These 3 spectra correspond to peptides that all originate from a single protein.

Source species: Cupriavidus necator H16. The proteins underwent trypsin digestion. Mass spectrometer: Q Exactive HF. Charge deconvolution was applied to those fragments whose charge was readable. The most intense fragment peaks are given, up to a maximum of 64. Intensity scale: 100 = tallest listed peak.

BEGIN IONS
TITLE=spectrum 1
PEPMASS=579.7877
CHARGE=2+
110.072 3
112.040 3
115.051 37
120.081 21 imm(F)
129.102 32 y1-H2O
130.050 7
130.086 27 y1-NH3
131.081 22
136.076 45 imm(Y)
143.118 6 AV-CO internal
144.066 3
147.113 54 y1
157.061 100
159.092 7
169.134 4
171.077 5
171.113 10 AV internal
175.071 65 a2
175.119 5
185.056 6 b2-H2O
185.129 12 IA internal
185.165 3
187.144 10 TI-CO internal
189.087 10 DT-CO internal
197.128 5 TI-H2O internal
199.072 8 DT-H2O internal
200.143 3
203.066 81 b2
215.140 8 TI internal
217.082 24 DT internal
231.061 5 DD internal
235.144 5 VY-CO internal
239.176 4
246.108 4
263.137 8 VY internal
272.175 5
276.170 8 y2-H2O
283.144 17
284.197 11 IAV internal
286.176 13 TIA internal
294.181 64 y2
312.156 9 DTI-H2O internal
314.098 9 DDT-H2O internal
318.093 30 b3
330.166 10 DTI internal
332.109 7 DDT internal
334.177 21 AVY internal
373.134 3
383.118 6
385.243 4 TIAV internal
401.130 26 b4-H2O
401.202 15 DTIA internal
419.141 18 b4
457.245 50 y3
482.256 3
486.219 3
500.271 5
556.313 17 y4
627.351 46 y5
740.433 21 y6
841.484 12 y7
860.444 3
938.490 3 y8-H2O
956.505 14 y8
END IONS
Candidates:
- SDDTIAVYFK, almost certain

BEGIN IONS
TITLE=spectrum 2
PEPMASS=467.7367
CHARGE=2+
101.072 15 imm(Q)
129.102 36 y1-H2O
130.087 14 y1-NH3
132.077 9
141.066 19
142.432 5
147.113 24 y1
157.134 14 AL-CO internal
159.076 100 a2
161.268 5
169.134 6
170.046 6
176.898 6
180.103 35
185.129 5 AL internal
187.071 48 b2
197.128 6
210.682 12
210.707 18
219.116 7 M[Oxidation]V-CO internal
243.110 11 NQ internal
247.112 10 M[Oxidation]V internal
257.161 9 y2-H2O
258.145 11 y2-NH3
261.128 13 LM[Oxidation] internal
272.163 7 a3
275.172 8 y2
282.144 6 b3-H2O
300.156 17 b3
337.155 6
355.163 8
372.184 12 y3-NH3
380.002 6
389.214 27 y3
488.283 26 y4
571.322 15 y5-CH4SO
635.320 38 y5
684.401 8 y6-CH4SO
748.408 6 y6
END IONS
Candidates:
- DALM[Oxidation]VNQK, almost certain

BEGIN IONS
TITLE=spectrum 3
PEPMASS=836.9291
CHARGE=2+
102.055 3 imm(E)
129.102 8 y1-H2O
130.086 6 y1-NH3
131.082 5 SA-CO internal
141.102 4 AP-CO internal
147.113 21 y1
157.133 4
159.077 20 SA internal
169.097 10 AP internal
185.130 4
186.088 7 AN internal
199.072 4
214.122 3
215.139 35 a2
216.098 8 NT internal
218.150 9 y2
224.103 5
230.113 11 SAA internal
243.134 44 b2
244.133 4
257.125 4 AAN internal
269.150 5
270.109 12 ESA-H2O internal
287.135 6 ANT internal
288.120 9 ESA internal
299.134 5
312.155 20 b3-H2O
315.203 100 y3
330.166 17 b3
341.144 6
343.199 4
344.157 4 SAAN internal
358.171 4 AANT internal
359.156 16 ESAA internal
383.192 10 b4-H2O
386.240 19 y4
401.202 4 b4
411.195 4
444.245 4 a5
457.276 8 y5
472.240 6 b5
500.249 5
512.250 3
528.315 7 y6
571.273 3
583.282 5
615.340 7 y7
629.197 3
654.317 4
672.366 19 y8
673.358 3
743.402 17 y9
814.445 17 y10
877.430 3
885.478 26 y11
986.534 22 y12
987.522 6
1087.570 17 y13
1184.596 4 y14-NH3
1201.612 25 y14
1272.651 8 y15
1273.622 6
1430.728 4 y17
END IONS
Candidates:
- IESAANTTAAAGSAAAPAK, almost certain

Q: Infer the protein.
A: Hypothetical lipoprotein (H16_B2304, Q0JYT8).

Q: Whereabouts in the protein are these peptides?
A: SDDTIAVYFK (96-105), DALMVNQK (120-127), IESAANTTAAAGSAAAPAK (168-186).

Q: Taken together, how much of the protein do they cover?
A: Of 206 residues, they cover 37 (18%).